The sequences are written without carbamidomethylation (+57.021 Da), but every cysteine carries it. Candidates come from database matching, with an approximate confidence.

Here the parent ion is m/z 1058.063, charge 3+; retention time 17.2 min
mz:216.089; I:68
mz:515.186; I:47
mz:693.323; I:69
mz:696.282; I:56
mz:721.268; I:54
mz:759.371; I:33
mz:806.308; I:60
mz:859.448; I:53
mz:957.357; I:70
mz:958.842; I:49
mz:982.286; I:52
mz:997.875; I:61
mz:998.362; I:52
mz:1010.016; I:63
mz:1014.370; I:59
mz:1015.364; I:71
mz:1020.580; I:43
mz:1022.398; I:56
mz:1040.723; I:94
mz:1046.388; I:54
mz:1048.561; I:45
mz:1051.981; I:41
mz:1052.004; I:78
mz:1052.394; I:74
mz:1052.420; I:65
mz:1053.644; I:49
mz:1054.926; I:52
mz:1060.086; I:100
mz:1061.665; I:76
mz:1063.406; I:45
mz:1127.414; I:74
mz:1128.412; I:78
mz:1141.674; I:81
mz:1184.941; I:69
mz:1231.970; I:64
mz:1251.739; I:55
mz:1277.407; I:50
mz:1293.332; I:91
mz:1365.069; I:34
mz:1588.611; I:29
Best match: SGGNSYGSGGASYNPGSHGGY(ph)GGGSGGGSSY(ph)QGK
Estimated confidence: low, 55%
Observed mass: 3171.167 Da
Annotated peaks:
mz,ion
1128.412,b13-NH3
1052.394,p-NH3 3+
957.357,y20 2+
1231.970,y26 2+
997.875,b21 2+
806.308,y7
1014.370,y21 2+
1046.388,y11-H2O

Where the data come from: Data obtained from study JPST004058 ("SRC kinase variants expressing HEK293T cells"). The sample under study is from Homo sapiens. Recorded for this sample: strain: HEK293T; material: cell lysate; extract: TiO2 phosphopeptide enrichment. Peptides were generated by digestion with trypsin.